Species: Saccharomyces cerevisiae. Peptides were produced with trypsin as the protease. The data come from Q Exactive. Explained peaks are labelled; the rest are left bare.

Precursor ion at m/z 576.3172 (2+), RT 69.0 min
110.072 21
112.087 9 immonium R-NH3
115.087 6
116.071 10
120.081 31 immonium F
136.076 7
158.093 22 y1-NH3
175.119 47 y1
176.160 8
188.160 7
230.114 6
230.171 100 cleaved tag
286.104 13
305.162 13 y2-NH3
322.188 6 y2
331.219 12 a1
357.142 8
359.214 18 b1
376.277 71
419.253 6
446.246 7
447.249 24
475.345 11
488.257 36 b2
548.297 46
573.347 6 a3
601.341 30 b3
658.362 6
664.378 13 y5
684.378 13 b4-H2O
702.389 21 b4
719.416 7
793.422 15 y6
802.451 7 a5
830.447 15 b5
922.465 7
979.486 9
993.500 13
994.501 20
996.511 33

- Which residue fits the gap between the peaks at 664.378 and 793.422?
  The spacing comes out at 129.044. That corresponds to glutamate (E), residue mass 129.043.

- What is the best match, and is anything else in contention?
  [TMT6plex]-EELTQFR - confident, 99%

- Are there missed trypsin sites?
  None.

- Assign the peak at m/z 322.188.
  The signal at m/z 322.188 corresponds to y2, namely the last 2 residues (FR), charge 1+.